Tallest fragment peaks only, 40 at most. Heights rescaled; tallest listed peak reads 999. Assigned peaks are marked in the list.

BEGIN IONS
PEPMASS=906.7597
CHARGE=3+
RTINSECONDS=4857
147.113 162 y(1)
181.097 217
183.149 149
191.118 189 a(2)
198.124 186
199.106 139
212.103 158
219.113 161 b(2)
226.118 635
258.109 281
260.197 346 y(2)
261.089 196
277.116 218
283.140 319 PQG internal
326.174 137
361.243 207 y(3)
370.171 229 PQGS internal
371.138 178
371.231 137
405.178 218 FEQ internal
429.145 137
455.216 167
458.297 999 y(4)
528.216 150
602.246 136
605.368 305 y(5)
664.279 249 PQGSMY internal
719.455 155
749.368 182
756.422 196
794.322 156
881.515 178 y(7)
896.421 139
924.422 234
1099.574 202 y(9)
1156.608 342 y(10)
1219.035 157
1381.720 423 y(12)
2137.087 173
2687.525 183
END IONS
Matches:
#1 AFEQMEGVEC[Carbamidomethyl]GVPQGSMYLFPTIK	90%
Chemical formula: C121H184N28O37S3; Calculated mass: 2717.2539 Da; Error: +1.2 ppm; Intensity explained: 49%; From protein: Glutamate pyruvate transaminase (MMYC01_200025, A0A150ASR7); Residues: 388-411

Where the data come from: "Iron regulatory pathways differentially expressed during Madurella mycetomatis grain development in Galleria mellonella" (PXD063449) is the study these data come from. Derived from Madurella mycetomatis. Sample conditions: strain: MM55; material: mycelia; treatment: iron limitation; time: 7 days; medium: iron-deplete yeast nitrogen base with glucose and glutamine, pH 6.5; extract: SDS lysate, FASP tryptic digest. Digestion: trypsin. The instrument in this experiment was Q Exactive; ions were fragmented by HCD.